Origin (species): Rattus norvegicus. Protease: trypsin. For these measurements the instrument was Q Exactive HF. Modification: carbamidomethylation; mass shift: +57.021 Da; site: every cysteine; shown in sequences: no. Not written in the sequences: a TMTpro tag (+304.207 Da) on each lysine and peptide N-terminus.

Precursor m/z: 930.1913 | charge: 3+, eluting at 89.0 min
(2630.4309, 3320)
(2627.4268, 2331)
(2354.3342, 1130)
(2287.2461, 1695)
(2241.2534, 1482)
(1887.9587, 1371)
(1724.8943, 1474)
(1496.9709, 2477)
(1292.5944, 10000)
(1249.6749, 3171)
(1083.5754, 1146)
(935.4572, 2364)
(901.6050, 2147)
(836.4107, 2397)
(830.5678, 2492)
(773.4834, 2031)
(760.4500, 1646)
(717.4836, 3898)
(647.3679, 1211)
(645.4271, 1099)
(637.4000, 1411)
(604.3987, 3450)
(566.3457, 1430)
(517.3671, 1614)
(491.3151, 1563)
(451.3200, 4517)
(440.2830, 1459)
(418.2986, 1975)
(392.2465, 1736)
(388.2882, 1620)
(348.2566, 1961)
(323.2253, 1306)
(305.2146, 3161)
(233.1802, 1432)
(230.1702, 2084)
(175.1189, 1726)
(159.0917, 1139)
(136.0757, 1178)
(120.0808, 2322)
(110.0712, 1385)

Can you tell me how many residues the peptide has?
19 residues in total.

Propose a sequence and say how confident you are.
SVLLLAYKPMEGNFEEIAR, 0.99

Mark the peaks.
ion	m/z
y1	175.12
y8	935.46
y11	1292.59
y12	1724.89
y13	1887.96
b1	392.25
b2	491.32
b3	604.40
b4	717.48
b5	830.57
b6	901.61
b8	1496.97
imm F	120.08
imm Y	136.08
whole tag	305.21

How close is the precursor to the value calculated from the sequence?
Calculated m/z: 930.1903; error: +1.1 ppm.

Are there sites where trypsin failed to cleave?
No, none.

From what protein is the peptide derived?
DNA damage-binding protein 1 (Ddb1, Q9ESW0), residues 929 to 947.

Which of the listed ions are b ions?
b1, b2, b3, b4, b5, b6 and b8.